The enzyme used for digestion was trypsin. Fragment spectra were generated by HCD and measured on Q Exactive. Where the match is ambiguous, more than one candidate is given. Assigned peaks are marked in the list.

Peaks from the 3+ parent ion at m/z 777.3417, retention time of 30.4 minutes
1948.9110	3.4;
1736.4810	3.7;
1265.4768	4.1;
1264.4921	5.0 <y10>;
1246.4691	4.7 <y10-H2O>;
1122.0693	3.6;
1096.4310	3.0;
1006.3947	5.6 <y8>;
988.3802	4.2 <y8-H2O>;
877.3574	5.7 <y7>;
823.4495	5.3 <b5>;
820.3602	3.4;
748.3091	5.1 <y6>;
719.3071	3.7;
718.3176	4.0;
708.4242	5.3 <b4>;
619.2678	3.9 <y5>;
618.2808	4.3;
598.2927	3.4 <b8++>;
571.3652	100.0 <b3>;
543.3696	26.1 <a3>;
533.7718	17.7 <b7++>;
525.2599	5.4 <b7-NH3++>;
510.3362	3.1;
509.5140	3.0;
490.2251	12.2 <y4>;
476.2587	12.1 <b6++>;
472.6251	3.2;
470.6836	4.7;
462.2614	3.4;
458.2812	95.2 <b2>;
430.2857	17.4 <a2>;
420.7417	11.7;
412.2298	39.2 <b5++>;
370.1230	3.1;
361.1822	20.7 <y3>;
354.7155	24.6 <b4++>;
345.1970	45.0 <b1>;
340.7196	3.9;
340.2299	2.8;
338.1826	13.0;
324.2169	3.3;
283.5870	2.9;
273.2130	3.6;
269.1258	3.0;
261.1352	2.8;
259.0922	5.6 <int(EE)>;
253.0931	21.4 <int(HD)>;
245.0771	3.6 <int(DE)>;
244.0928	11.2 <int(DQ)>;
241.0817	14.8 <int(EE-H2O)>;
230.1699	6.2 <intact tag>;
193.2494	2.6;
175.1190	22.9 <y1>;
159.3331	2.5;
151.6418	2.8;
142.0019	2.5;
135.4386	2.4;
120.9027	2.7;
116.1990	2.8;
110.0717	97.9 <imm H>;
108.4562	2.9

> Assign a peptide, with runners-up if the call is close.
  [TMT6plex]-DLIHDQDEEEEEEEGQ[Deamidated]R [98%]

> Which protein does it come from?
NSFL1 cofactor p47 (Nsfl1c, Q9CZ44), residues 77 to 93.

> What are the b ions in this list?
b1, b2, b3, b4, b5, b6, b7 and b8.

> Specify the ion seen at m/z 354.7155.
That's b4++ at m/z 354.7155, in other words the first 4 residues (DLIH), charge 2+.